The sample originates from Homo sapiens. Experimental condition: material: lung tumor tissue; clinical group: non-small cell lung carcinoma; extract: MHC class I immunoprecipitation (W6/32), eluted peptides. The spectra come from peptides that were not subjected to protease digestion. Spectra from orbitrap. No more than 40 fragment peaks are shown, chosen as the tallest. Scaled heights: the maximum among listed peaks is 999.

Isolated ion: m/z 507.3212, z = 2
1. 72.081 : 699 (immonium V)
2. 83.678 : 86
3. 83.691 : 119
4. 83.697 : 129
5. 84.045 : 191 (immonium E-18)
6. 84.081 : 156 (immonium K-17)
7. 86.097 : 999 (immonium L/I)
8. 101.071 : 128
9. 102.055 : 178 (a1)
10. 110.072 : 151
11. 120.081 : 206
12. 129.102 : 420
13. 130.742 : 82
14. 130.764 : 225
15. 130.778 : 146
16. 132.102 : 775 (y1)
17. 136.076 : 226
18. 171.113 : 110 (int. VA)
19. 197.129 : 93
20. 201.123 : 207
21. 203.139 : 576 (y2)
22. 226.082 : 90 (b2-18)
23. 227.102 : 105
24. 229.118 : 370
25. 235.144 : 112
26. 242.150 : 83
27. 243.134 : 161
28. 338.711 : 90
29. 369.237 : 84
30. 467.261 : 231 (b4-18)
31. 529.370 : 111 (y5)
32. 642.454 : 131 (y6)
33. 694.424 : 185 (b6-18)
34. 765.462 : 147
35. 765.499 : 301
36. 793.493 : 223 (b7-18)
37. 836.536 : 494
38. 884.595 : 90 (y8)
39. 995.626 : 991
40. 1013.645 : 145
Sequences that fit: {"ENKIKVVAL": "confident, 99%"}
PTMs: none | Molecular formula: C46H84N12O13 | Share of listed intensity explained: 47% | From protein: Apoptosis inhibitor 5 (API5, Q9BZZ5)